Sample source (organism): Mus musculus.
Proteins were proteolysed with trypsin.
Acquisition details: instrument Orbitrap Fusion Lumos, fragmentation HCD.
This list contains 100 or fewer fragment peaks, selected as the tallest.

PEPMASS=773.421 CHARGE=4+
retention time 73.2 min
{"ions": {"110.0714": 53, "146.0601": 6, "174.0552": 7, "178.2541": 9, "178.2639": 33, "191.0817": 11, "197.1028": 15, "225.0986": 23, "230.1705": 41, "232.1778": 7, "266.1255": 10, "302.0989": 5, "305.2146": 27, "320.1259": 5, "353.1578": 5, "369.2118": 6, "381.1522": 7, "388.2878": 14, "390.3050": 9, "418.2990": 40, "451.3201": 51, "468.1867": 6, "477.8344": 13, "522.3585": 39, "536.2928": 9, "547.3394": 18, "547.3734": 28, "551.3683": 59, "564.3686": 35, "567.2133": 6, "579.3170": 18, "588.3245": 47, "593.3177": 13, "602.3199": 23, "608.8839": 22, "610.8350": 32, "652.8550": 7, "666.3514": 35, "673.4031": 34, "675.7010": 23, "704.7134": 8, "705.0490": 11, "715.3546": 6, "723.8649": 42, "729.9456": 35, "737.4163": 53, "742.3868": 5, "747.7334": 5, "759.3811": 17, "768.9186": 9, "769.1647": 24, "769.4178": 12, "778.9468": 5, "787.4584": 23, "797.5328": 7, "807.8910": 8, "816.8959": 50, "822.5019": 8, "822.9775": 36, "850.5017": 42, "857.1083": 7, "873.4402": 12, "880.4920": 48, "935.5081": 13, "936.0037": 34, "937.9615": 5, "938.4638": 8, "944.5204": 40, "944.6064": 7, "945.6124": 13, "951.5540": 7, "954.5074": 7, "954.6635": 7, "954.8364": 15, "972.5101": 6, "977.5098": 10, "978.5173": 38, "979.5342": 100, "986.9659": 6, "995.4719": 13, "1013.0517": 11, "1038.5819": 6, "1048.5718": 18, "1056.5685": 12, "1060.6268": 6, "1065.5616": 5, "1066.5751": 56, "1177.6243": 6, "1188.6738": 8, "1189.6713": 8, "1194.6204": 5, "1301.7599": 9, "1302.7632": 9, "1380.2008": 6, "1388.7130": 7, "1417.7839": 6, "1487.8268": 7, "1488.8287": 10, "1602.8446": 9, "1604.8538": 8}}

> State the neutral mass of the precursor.
In daltons, 3089.655, from (m/z − 1.00728) × 4.

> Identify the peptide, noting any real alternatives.
1. [+304.2071]-IEW[+3.9949]LESHQDADIEDFK[+304.2071]AK[+304.2071] - strong

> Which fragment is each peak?
451.3201 = y1, 522.3585 = y2, 954.6635 = y3, 477.8344 = y3²⁺, 551.3683 = y4²⁺, 608.8839 = y5²⁺, 673.4031 = y6²⁺, 729.9456 = y7²⁺, 787.4584 = y8²⁺, 822.9775 = y9²⁺, 880.4920 = y10²⁺, 944.5204 = y11²⁺, 1013.0517 = y12²⁺, 675.7010 = y12³⁺, 1056.5685 = y13²⁺, 704.7134 = y13³⁺, 747.7334 = y14³⁺, 1177.6243 = y15²⁺, 418.2990 = b1, 547.3394 = b2, 737.4163 = b3, 850.5017 = b4, 979.5342 = b5, 1066.5751 = b6, 602.3199 = b7²⁺, 666.3514 = b8²⁺, 723.8649 = b9²⁺, 759.3811 = b10²⁺, 816.8959 = b11²⁺, 873.4402 = b12²⁺, 937.9615 = b13²⁺, 995.4719 = b14²⁺, 857.1083 = b16³⁺, 778.9468 = y8-NH3²⁺, 935.5081 = y11-H2O²⁺, 936.0037 = y11-NH3²⁺, 1048.5718 = b6-H2O, 593.3177 = b7-H2O²⁺, 715.3546 = b9-NH3²⁺, 807.8910 = b11-H2O²⁺, 986.9659 = b14-NH3²⁺, 390.3050 = a1, 822.5019 = a4, 951.5540 = a5, 1038.5819 = a6, 768.9186 = precursor-H2O⁴⁺, 769.1647 = precursor-NH3⁴⁺, 197.1028 = int SH-CO, 225.0986 = int SH, 266.1255 = int HQ, 302.0989 = int DAD, 320.1259 = int EW[+3.9949], 353.1578 = int SHQ, 381.1522 = int HQD, 468.1867 = int SHQD, 110.0714 = imm. H, 305.2146 = cleaved tag, 705.0490 = y13³⁺+i, 769.4178 = precursor-NH3⁴⁺+i, 938.4638 = b13²⁺+i

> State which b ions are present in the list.
b1, b2, b3, b4, b5, b6, b7, b8, b9, b10, b11, b12, b13, b14 and b16.

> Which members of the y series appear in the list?
y1, y2, y3, y4, y5, y6, y7, y8, y9, y10, y11, y12, y13, y14 and y15.

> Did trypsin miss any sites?
1 (after K16).

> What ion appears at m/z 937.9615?
The peak at m/z 937.9615 comes from b13²⁺, that is, the first 13 residues (IEWLESHQDADIE), charge 2+.